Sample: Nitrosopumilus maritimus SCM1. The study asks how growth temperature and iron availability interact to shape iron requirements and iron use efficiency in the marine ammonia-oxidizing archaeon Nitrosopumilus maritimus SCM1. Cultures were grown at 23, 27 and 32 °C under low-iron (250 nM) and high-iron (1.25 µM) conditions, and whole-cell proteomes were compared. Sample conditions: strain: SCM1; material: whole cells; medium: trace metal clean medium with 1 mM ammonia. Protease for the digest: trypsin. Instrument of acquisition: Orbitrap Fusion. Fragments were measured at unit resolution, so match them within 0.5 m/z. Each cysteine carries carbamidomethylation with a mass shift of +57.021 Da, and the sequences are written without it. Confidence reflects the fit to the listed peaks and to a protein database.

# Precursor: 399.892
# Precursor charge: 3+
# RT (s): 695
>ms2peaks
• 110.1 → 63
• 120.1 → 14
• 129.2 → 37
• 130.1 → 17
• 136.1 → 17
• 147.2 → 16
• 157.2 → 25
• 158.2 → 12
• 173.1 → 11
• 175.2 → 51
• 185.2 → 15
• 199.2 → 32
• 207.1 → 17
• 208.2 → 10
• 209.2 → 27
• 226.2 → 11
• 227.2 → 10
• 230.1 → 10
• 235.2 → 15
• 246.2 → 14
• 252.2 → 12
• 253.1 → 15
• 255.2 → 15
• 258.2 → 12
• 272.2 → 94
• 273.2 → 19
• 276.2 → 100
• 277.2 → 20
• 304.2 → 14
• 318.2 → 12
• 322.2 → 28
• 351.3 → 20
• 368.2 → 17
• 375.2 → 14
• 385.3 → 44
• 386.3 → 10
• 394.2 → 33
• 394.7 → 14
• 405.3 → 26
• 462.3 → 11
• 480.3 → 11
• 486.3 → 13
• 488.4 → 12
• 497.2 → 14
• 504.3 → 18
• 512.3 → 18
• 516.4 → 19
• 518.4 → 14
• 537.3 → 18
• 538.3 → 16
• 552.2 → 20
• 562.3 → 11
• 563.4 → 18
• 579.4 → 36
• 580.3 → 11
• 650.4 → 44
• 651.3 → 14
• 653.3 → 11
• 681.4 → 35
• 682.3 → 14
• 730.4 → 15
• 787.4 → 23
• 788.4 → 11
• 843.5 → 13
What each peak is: {"276.2": "y2", "110.1": "immonium H", "175.2": "y1", "650.4": "y6", "579.4": "y5", "199.2": "a2", "209.2": "b2-H2O", "157.2": "y1-H2O", "787.4": "y7", "512.3": "b10^2+", "651.3": "y6 isotope", "486.3": "y9^2+", "258.2": "y2-H2O", "788.4": "y7 isotope", "580.3": "y5 isotope"}
Top candidate: LLAIHASTDTR, 99%
Mods: none
Molecular formula: C51H88N16O17
Backbone bonds with an ion: 6 of 10
Protein match: Dephospho-CoA kinase, CoaE (Nmar_1780, A9A3X6)
Protein positions: 122-132
Species: Nitrosopumilus maritimus
Neutral mass: 1196.654 Da
Residues whose order the peaks leave open: A3-I4, S7-D9